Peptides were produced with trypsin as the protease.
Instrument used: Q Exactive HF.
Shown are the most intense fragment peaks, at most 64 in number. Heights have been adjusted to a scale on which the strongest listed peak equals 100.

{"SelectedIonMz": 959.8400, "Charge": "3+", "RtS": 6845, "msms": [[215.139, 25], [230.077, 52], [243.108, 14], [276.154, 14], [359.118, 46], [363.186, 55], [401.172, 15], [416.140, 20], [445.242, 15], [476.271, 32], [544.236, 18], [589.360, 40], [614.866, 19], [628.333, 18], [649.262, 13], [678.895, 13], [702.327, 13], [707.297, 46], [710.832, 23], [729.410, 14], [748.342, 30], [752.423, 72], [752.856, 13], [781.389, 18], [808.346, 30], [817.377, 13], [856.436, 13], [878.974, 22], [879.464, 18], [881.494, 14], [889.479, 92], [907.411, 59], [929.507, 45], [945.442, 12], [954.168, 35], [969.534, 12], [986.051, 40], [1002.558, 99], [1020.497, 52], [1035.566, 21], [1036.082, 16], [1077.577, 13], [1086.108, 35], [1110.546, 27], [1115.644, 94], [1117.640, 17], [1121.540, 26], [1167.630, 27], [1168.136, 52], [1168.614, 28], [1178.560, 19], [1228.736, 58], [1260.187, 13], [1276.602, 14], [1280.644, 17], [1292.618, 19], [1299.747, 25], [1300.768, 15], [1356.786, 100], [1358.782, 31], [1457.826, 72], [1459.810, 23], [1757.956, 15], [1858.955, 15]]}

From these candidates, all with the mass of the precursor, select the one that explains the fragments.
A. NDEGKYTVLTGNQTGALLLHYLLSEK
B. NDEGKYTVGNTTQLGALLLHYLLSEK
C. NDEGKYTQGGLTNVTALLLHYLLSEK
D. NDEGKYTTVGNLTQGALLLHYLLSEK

A
Per candidate, the matched b and y ions number 35 for A, 26 for B, 22 for C and 25 for D.

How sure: 99%
Fragment ions: 276.154 y2 | 363.186 y3 | 476.271 y4 | 589.360 y5 | 752.423 y6 | 889.479 y7 | 445.242 y7^2 | 1002.558 y8 | 1115.644 y9 | 1228.736 y10 | 614.866 y10^2 | 1299.747 y11 | 1356.786 y12 | 678.895 y12^2 | 1457.826 y13 | 729.410 y13^2 | 878.974 y16^2 | 929.507 y17^2 | 986.051 y18^2 | 1035.566 y19^2 | 1086.108 y20^2 | 1167.630 y21^2 | 1260.187 y23^2 | 230.077 b2 | 359.118 b3 | 416.140 b4 | 544.236 b5 | 707.297 b6 | 808.346 b7 | 907.411 b8 | 1020.497 b9 | 1121.540 b10 | 1178.560 b11 | 1292.618 b12 | 710.832 b13^2 | 1077.577 y20-17^2 | 702.327 b13-17^2 | 752.856 b14-17^2 | 954.168 precursor-17^3 | 215.139 LT internal | 243.108 NQ internal | 1168.136 y21^2 iso1